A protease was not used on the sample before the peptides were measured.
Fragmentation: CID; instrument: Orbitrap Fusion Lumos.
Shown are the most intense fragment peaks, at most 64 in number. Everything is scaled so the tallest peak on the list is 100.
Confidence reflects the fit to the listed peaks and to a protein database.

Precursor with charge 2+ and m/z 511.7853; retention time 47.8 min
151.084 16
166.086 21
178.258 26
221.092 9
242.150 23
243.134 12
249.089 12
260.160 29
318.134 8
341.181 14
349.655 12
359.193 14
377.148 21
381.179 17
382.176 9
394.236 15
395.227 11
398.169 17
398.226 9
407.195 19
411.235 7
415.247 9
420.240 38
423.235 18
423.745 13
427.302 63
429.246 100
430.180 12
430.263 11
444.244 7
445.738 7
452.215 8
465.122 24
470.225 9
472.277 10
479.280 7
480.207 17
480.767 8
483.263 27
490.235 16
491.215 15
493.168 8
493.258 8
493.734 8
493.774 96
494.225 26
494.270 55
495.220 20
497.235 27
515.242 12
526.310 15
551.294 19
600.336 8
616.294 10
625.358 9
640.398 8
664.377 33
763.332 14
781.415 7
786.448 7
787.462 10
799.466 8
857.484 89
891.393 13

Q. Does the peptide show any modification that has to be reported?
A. The answer is no.

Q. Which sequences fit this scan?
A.
* GTTVIQTRF | 0.99

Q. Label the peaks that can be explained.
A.
b8++	429.246
b8	857.484
b8-H2O++	420.240
y5	664.377
y1	166.086
y4	551.294
y3	423.235
b4-H2O	341.181
b4	359.193
y7-H2O++	423.745
b5	472.277
b6	600.336
Likely interfering peptide: ETANVTM[+15.9949]QL (2+, m/z 511.74): y2 260.160, y3 407.195, b5 515.242, b6 616.294, b7 763.332, b8 891.393